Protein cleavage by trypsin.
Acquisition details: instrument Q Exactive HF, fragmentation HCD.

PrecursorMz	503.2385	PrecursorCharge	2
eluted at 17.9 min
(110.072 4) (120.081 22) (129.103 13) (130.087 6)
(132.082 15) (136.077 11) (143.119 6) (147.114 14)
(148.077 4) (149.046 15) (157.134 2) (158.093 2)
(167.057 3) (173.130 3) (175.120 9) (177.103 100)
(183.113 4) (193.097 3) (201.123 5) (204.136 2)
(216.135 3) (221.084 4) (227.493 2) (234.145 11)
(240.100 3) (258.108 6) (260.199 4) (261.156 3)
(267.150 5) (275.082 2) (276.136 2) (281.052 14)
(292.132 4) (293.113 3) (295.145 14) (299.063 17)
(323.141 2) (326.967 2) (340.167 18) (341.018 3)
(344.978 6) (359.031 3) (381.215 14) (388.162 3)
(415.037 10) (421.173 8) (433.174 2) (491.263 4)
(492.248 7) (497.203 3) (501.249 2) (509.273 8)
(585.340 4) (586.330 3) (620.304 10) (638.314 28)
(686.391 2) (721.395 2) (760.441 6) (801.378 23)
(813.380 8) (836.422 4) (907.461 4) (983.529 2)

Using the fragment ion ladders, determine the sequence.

Given a precursor m/z of 503.2385 and a charge of 2+, the neutral mass equals 1004.462 Da.

Take water plus a proton (19.018) as the start and read the y series from the C-terminus:
y1 147.114: +128.096 = K
y2 234.145: +87.031 = S
y3 381.215: +147.070 = F
y4 509.273: +128.058 = Q
y5 638.314: +129.041 = E
y6 801.378: +163.064 = Y
Subtract the last y ion from the whole peptide (MH+): 204.09 = F with the terminal +57.02

Calculated mass 1004.460 Da; matched peptide [Carbamidomethyl]-FYEQFSK.

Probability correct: 90%
Interpreted peaks:
ion	m/z
imm F	120.081
y1-H2O	129.103
y1-NH3	130.087
imm Y	136.077
y1	147.114
a1	177.103
y2-H2O	216.135
y2	234.145
EQ-H2O internal	240.100
EQ internal	258.108
QF internal	276.136
YE internal	293.113
a2	340.167
y3	381.215
YEQ internal	421.173
y4-H2O	491.263
y4-NH3	492.248
b3	497.203
y4	509.273
y5-H2O	620.304
y5	638.314
y6	801.378